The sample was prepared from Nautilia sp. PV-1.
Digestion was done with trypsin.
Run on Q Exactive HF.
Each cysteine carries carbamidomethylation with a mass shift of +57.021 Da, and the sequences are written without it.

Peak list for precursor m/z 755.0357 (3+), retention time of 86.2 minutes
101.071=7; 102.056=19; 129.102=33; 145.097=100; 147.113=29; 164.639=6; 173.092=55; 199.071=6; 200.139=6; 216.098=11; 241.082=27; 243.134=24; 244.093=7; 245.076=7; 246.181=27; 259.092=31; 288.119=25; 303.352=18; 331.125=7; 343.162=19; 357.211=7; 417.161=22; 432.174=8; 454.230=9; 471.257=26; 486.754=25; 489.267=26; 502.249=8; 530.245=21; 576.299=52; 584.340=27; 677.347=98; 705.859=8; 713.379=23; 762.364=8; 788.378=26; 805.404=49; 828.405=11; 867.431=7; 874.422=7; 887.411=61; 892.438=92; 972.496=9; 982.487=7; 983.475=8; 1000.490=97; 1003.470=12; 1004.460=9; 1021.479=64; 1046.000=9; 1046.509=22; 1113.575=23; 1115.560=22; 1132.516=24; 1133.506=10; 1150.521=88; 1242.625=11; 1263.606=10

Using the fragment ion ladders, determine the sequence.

Precursor m/z 755.0357, charge 3+, neutral mass 2262.085 Da.

The y ions, taken from the C-terminus, build up from water plus a proton (19.018):
y1 147.113: +128.095 = K
y2 246.181: +99.068 = V
y4 489.267: +243.086 = maybe D + Q, or E + N, or G + W; order not shown
y5 576.299: +87.032 = S
y6 677.347: +101.048 = T
y7 805.404: +128.057 = Q
y8 892.438: +87.034 = S
y9 1021.479: +129.041 = E
y10 1150.521: +129.042 = E
y11 1263.606: +113.085 = L/I
From the last y ion up to MH+: 999.49 = an unresolved gap

Beginning at a proton (1.007), read the b ions from the N-terminus:
b2 173.092: +172.085 = maybe A + T; order not shown
b3 288.119: +115.027 = D
b4 417.161: +129.042 = E
b5 530.245: +113.084 = L/I
b(n) 887.411: +357.166 = an unresolved gap
b(n) 1000.490: +113.079 = L/I
b(n) 1113.575: +113.085 = L/I
b(n) 1242.625: +129.050 = E

Partial sequence: [gap 172.085]DEL[gap 357.166]LLEESQTS[gap 243.086]VK. Leu and Ile weigh the same, so both are written L.

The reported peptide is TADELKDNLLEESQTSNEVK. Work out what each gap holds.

TA accounts for the 172.085 gap (calc. 172.085).
KDN accounts for the 357.166 gap (calc. 357.165).
NE accounts for the 243.086 gap (calc. 243.086).
Its calculated mass is 2262.086 Da, and the precursor gives 2262.085.

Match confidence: firm
Labelled peaks: 147.11 [y1 +K] | 246.18 [y2 +V] | 489.27 [y4 +NE] | 576.30 [y5 +S] | 677.35 [y6 +T] | 805.40 [y7 +Q] | 892.44 [y8 +S] | 1021.48 [y9 +E] | 1150.52 [y10 +E] | 1263.61 [y11 +L] | 867.43 [y15++] | 1046.00 [y18++ +DEL] | 173.09 [b2 +TA] | 288.12 [b3 +D] | 417.16 [b4 +E] | 530.25 [b5 +L] | 887.41 [b8 +KDN] | 1000.49 [b9 +L] | 1113.58 [b10 +L] | 1242.63 [b11 +E] | 129.10 [y1-H2O] | 357.21 [y3-H2O] | 471.26 [y4-H2O] | 788.38 [y7-NH3] | 874.42 [y8-H2O] | 1003.47 [y9-H2O] | 1004.46 [y9-NH3] | 1132.52 [y10-H2O] | 982.49 [b9-H2O] | 983.48 [b9-NH3] | 145.10 [a2] | 502.25 [a5] | 972.50 [a9] | 216.10 [internal SQ] | 241.08 [internal EE-H2O] | 243.13 [internal EL] | 244.09 [internal NE] | 245.08 [internal DE] | 259.09 [internal EE] | 331.13 [internal SNE] | 343.16 [internal DNL] | 432.17 [internal TSNE] | 101.07 [immonium Q] | 102.06 [immonium E] | 1046.51 [y18++ 13C]